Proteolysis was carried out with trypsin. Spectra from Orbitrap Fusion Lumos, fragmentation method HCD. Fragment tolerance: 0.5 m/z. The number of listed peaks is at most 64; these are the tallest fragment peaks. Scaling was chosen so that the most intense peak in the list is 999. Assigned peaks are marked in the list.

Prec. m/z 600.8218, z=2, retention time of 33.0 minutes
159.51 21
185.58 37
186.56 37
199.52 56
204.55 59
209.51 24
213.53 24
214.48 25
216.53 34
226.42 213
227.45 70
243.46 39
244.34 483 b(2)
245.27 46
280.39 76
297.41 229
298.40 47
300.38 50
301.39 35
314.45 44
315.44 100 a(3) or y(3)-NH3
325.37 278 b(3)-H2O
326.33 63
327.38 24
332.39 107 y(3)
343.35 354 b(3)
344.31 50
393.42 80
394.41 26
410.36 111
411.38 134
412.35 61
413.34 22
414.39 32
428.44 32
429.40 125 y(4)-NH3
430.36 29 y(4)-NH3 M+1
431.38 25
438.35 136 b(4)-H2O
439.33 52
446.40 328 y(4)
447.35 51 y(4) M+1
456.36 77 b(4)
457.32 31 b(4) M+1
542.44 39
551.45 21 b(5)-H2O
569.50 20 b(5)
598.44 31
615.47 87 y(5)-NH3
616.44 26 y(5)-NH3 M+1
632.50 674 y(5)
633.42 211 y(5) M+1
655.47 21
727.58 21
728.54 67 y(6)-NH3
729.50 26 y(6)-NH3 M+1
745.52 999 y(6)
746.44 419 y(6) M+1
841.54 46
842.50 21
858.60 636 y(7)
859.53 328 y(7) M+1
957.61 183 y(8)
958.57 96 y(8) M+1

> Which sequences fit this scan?
- ENVILWNQGK: almost certain